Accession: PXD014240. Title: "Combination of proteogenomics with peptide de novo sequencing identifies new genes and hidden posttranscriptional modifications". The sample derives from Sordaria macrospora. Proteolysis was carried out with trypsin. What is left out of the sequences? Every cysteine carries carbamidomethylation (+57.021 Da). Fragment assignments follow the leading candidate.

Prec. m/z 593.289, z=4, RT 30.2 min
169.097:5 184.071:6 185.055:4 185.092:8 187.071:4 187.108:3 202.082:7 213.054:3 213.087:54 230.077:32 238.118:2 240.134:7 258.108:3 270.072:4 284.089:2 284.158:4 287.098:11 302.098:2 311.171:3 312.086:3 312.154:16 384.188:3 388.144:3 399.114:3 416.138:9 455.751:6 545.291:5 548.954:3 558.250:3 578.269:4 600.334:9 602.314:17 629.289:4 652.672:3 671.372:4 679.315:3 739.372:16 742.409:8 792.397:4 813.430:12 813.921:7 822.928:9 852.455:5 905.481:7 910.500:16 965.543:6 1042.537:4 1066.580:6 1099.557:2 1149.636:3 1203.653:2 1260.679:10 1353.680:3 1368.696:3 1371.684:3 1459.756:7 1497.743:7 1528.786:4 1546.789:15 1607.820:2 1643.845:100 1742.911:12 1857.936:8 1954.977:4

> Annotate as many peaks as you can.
{"545.291": "y5", "602.314": "y6", "739.372": "y7", "852.455": "y8", "965.543": "y9", "1066.580": "y10", "1203.653": "y11", "1260.679": "y12", "1459.756": "y14", "1546.789": "y15", "1643.845": "y16", "1742.911": "y17", "1857.936": "y18", "1954.977": "y19", "1042.537": "y20²⁺", "230.077": "b2", "287.098": "b3", "416.138": "b4", "1371.684": "y13-NH3", "1528.786": "y15-H2O", "813.430": "y16-H2O²⁺", "813.921": "y16-NH3²⁺", "213.054": "b2-NH3", "270.072": "b3-NH3", "399.114": "b4-NH3", "202.082": "a2", "388.144": "a4", "185.092": "PS internal", "187.071": "GE internal", "213.087": "PD internal", "284.089": "DGE-H2O internal", "284.158": "VPS internal", "302.098": "DGE internal", "312.154": "PDV internal", "384.188": "PSAQ internal", "578.269": "PSAQGH internal"}

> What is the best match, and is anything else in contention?
NDGEPDVPSAQGHTLIHGPTAEK (very high)

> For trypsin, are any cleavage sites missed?
Missed cleavages: none.

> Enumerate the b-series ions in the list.
b2, b3 and b4.

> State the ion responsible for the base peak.
At m/z 1643.845 the ion is y16, which denotes the last 16 residues (PSAQGHTLIHGPTAEK), charge 1+.